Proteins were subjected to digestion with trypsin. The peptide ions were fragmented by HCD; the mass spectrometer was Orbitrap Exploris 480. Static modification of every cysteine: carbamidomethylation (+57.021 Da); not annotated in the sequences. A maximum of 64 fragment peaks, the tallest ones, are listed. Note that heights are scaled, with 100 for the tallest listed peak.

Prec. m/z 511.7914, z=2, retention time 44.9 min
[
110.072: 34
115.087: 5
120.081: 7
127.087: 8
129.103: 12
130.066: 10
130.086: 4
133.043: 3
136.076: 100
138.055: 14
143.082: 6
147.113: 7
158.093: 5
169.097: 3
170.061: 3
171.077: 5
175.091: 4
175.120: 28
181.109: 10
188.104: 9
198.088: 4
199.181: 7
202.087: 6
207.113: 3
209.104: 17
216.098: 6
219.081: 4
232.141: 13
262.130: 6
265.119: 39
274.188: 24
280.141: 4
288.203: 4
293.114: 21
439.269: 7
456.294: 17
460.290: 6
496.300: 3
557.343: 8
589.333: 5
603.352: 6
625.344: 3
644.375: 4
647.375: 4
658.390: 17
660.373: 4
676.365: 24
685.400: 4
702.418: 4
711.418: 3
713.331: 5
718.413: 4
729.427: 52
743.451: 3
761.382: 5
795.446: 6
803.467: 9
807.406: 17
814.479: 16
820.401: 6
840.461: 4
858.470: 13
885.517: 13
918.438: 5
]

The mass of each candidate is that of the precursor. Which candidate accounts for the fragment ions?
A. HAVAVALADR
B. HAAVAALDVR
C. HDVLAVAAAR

The answer is B, HAAVAALDVR. Matching the b and y ions to the spectrum gives 5 for A, 7 for B and 2 for C.

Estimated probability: 99%
Assigned peaks:
y1 +R	175.120
y2 +V	274.188
y6	644.375
y8 +AV	814.479
y9 +A	885.517
b2 +HA	209.104
b3 +A	280.141
y1-NH3	158.093
b3-H2O	262.130
a2	181.109
Imm-H	110.072
Another precursor seems to contribute: NTMSELTAR (2+), giving b2 216.098, y4 460.290, y5 589.333, y6 676.365, y7 807.406